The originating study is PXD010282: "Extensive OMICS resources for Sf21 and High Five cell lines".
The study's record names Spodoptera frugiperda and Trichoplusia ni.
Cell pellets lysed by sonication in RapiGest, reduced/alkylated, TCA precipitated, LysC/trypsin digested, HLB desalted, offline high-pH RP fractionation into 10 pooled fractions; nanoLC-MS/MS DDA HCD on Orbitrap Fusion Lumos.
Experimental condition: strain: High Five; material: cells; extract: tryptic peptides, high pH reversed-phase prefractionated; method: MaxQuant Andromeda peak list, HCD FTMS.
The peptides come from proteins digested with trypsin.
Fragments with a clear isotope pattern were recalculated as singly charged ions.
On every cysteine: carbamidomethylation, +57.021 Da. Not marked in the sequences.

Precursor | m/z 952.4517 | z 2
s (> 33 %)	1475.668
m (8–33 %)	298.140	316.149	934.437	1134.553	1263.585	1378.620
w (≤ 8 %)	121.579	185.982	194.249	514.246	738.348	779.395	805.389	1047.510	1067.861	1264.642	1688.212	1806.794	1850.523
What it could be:
1. LSDLPDESLEAMEEGLR, 99%
Elemental formula: C79H130N20O32S
Calculated monoisotopic mass: 1902.8881 Da
Error: +0.4 ppm
Share of listed intensity explained: 86%
Backbone bonds with an ion: 8 of 16
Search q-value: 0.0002
Species: Trichoplusia ni
Precursor neutral mass: 1902.889 Da
Residues whose order the peaks leave open: L1-D3, A11-R17
Fragment assignments: b3-H2O at 298.140 | b3 at 316.149 | y13++ at 738.348 | y7 at 805.389 | y8 at 934.437 | y9 at 1047.510 | y10 at 1134.553 | y11 at 1263.585 | y12 at 1378.620 | y13 at 1475.668